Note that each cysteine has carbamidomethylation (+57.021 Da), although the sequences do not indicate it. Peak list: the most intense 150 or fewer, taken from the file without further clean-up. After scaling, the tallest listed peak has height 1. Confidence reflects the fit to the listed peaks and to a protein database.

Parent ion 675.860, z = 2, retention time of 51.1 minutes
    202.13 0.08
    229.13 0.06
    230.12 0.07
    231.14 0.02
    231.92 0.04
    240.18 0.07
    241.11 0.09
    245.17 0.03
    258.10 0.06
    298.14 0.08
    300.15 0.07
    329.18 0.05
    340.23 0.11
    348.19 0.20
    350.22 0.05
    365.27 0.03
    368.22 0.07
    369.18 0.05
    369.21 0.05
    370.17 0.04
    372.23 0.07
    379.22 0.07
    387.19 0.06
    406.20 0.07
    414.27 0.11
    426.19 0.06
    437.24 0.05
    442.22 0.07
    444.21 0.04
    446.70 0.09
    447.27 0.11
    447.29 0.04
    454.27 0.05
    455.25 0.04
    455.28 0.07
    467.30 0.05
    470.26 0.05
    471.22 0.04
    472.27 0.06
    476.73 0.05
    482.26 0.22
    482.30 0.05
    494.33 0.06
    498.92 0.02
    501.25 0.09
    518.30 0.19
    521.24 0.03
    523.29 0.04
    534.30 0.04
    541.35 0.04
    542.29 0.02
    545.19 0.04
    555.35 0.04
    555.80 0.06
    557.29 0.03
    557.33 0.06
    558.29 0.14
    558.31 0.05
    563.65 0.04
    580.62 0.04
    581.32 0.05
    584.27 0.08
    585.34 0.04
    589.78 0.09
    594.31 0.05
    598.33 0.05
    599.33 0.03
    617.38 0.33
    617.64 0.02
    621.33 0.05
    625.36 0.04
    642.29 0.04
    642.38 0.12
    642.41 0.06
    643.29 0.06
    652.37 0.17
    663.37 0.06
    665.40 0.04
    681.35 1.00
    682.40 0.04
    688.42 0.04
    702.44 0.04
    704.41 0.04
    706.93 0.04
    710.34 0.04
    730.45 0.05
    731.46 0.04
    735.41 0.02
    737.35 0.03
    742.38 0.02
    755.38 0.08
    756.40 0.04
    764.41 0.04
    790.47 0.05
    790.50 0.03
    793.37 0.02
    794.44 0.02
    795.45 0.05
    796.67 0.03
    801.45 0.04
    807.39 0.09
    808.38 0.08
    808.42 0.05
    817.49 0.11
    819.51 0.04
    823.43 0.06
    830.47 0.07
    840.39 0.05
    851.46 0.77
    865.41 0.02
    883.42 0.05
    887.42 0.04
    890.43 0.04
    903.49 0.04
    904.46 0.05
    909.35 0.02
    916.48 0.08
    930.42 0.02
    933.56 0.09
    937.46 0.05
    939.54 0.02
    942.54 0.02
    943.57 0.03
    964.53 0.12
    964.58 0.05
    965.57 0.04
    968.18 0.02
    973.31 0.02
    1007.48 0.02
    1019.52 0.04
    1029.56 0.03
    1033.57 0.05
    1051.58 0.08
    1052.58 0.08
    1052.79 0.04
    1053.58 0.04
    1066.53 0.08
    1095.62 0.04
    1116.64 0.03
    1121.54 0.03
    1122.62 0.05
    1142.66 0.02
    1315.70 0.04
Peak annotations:
471.22 → y4
681.35 → y6
794.44 → y7
851.46 → y8
964.53 → y9
1051.58 → y10
1122.62 → y11
300.15 → b3
387.19 → b4
557.29 → b6
1116.64 → b11
1033.57 → y10-H2O
369.18 → b4-H2O
482.26 → b5-H2O
652.37 → b7-H2O
329.18 → ASLG internal
447.27 → PIHV internal
534.30 → PIHVS internal
1052.58 → y10 13C
1053.58 → y10 13C2
Match: DLASLGLPIHVSE
Chance of being right: 99%
Modified residues: none
Molecular formula: C60H99N15O20
Explained intensity: 31%
Backbone bonds with an ion: 8 of 12
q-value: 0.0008
Protein: Beta-xylanase (CCNA_03137, A0A0H3CBI1)
Location: 251-263
Measured neutral mass: 1349.705 Da
Cleavage: one end was not made by the enzyme

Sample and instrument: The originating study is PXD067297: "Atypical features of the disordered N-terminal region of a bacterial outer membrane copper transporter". Sample source (organism): Caulobacter vibrioides NA1000. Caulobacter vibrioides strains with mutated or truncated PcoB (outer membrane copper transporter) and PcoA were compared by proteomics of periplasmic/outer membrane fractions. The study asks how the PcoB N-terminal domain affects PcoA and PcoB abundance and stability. The enzyme used for digestion was trypsin. Acquisition instrument: timsTOF Pro.